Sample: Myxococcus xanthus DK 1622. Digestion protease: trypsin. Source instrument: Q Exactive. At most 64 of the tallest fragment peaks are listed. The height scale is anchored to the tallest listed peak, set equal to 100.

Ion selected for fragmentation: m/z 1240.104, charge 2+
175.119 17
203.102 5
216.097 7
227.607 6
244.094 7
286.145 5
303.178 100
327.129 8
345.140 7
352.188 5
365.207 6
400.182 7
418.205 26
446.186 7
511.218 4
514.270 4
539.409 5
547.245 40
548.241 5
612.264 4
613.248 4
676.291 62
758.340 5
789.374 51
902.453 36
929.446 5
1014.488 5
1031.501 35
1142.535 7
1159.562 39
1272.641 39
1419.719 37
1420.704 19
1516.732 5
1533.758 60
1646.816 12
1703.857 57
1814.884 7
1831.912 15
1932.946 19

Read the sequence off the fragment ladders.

Taking the precursor at m/z 1240.104 with its charge of 2+, we get a neutral mass of 2478.193 Da.

y series from the C-terminal end, starting value H2O + H+ (19.018):
y1 175.119: +156.101 = R
y2 303.178: +128.059 = Q
y3 418.205: +115.027 = D
y5 676.291: +258.086 = perhaps E + E
y6 789.374: +113.083 = L/I
y7 902.453: +113.079 = L/I
y8 1031.501: +129.048 = E
y9 1159.562: +128.061 = Q
y10 1272.641: +113.079 = L/I
y11 1419.719: +147.078 = F
y12 1533.758: +114.039 = N
y14 1703.857: +170.099 = a gap that may be A + V, or G + L/I (this step gives no order)
y15 1831.912: +128.055 = Q
MH+ minus the last y ion: 647.29 = an unread stretch

b series from the N-terminal end, starting value H+ (1.007):
b2 203.102: +202.095 = a gap that may be A + M, or T + T (this step gives no order)
b ion 1932.946: +1729.844 = an unread stretch

Between the cleavages of b 203.102 and y 1831.912, by the precursor mass: 445.19 = an unread stretch
Between the cleavages of b 1932.946 and y 676.291, by the precursor mass: 129.03 = E
Between the cleavages of b 1932.946 and y 418.205, by the precursor mass: 129.06 = E

These singly charged ions give only part of the sequence: <gap 202.095><gap 445.19>Q<gap 170.099>NFLQELLEEDQR. Read L as L or I.

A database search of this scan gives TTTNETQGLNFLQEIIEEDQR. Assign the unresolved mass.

202.095 Da is TT, whose residues add up to 202.095.
445.19 Da is TNET, whose residues add up to 445.181.
170.099 Da is GL, whose residues add up to 170.106.
Calculated mass 2478.187 Da; observed 2478.193 Da.

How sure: almost certain
Explained peaks: y1 175.119, y2 303.178, y3 418.205, y5 676.291, y6 789.374, y7 902.453, y8 1031.501, y9 1159.562, y10 1272.641, y11 1419.719, y12 1533.758, y13 1646.816, y14 1703.857, y15 1831.912, b2 203.102, b17 1932.946, y8-NH3 1014.488, y9-NH3 1142.535, y12-NH3 1516.732, y15-NH3 1814.884, b3-H2O 286.145, b4-H2O 400.182, b7-H2O 758.340, internal-TN 216.097, internal-NE 244.094, internal-TNE-H2O 327.129, internal-TNE 345.140, internal-TTNE 446.186